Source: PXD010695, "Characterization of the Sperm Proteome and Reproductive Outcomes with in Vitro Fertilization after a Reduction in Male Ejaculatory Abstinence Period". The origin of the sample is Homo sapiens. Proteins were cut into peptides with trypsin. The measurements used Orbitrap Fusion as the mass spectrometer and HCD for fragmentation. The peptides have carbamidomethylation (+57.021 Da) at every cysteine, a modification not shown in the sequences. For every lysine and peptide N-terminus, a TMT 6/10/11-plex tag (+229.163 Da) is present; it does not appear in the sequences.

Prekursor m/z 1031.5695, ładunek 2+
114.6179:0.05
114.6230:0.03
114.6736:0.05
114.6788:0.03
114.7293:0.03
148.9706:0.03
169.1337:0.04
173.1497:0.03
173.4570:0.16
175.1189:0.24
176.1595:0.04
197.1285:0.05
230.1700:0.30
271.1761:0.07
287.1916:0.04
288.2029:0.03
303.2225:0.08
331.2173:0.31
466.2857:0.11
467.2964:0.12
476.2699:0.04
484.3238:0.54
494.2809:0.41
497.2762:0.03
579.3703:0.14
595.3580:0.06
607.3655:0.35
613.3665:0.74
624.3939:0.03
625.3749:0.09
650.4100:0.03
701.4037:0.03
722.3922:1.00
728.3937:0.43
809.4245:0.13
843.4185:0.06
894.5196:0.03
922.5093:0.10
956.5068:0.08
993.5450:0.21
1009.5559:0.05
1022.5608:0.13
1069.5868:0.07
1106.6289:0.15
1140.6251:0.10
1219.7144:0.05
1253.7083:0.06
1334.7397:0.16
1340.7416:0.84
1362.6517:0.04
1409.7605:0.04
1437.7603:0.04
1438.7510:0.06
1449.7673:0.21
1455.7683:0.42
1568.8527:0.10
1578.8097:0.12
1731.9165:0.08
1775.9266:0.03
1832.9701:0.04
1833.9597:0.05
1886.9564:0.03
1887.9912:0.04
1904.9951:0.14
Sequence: TYIN(+0.98)SLAILDDEPVIR
Assignment confidence: very high
Competing matches: n/a
Modified residues: deamidation on N4
Elemental formula: C90[13C]4H153N20[15N]O30
Calculated mass: 2061.1197 Da
Protein match: Protein-glutamine gamma-glutamyltransferase 4 (TGM4, P49221)
Species: Homo sapiens
Stretches of unproven order: P13-V14
Fragment assignments:
  722.3922 b4
  1340.7416 y12
  613.3665 y5
  484.3238 y4
  728.3937 y6
  1455.7683 y13
  494.2809 b2
  607.3655 b3
  331.2173 b1
  230.1700 whole tag
  175.1189 y1
  1449.7673 b11
  993.5450 b7
  1334.7397 b10
  1106.6289 b8
  579.3703 a3
  809.4245 b5
  1022.5608 parent-H2O++
  467.2964 y4-NH3
  1578.8097 b12
  466.2857 a2
  1140.6251 y10
  1568.8527 y14
  922.5093 b6
  956.5068 y8
  1731.9165 y15
  303.2225 a1
  1069.5868 y9
  271.1761 y2-NH3
  1253.7083 y11
  1438.7510 y13-NH3
  843.4185 y7
  595.3580 y5-H2O
  197.1285 int(PV)
  1219.7144 b9
  1437.7603 y13-H2O
  476.2699 b2-H2O
  169.1337 int(PV-CO)
  288.2029 y2